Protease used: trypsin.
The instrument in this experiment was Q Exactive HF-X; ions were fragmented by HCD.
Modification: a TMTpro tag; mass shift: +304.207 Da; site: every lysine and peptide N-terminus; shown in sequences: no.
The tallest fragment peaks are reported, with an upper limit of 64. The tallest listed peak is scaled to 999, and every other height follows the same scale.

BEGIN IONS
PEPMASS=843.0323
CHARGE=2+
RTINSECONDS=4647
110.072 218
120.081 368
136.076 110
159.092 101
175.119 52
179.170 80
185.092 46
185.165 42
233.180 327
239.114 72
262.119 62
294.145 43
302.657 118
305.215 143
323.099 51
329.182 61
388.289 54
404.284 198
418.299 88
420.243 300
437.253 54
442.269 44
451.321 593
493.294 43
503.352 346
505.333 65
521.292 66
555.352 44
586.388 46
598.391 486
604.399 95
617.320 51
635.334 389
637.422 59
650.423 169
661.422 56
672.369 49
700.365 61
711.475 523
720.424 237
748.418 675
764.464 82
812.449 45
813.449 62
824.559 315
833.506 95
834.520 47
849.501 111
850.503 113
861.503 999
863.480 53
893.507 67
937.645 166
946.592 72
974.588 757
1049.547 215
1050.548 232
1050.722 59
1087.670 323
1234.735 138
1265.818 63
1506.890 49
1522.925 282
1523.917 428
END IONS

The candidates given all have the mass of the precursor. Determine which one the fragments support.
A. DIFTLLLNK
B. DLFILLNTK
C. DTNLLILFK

Choose C, DTNLLILFK. Matched ions (b and y): 4 for A, 4 for B and 15 for C.

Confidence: very strong
Identified fragments:
Imm-F	120.081
intact tag	305.215
int. TNL	329.182
b1	420.243
int. TNLL	442.269
y1	451.321
a2	493.294
b2	521.292
y2	598.391
b3-H2O	617.320
b3	635.334
y3	711.475
a4	720.424
b4	748.418
y4	824.559
a5	833.506
precursor-NH3++	834.520
b5	861.503
y5	937.645
a6	946.592
b6	974.588
y6	1050.722
b7	1087.670
b8	1234.735
y8	1265.818